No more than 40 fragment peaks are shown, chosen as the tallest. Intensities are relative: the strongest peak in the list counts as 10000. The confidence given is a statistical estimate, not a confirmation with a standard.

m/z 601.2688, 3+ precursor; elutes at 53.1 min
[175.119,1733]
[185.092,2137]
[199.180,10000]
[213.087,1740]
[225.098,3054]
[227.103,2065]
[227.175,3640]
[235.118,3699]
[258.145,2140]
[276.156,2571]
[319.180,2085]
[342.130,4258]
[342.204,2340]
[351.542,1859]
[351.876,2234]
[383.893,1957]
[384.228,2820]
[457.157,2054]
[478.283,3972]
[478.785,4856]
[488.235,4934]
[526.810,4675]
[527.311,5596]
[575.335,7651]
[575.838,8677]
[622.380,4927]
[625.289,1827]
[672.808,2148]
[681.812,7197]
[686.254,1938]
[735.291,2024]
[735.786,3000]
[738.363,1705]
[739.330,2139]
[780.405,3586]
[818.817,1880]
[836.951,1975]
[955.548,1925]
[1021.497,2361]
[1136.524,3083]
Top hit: LLDPEDIS(+79.97)VDHPDEK
Reliability: 0.99
Modified residues: phosphorylation on S8 | Elemental formula: C74H117N18O32P | Share of listed intensity explained: 36% | Bond coverage: 5 of 14 | Species: Mus musculus | Measured neutral mass: 1800.785 Da
Fragment annotation:
[175.119,1733] n/a
[185.092,2137] n/a
[199.180,10000] a(2)+
[213.087,1740] n/a
[225.098,3054] n/a
[227.103,2065] n/a
[227.175,3640] b(2)+
[235.118,3699] n/a
[258.145,2140] y(2)-H2O+
[276.156,2571] y(2)+
[319.180,2085] n/a
[342.130,4258] internal-DPE
[342.204,2340] b(3)+
[351.542,1859] n/a
[351.876,2234] n/a
[383.893,1957] n/a
[384.228,2820] n/a
[457.157,2054] internal-DPED
[478.283,3972] n/a
[478.785,4856] n/a
[488.235,4934] y(4)+
[526.810,4675] n/a
[527.311,5596] n/a
[575.335,7651] n/a
[575.838,8677] n/a
[622.380,4927] n/a
[625.289,1827] y(5)+
[672.808,2148] n/a
[681.812,7197] y(12)-H3PO4++
[686.254,1938] n/a
[735.291,2024] n/a
[735.786,3000] n/a
[738.363,1705] n/a
[739.330,2139] y(13)-H3PO4++
[780.405,3586] n/a
[818.817,1880] n/a
[836.951,1975] n/a
[955.548,1925] n/a
[1021.497,2361] y(9)-H3PO4+
[1136.524,3083] y(10)-H3PO4+

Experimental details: Species of origin: Mus musculus. The sample: strain: C57; material: sensorimotor cortex homogenate; treatment: alpha-synuclein preformed fibrils; time: 3 months post-injection; extract: phosphopeptide enrichment (PolyMAC). Protease for the digest: trypsin. The peptide ions were fragmented by HCD; the mass spectrometer was Orbitrap Fusion Lumos.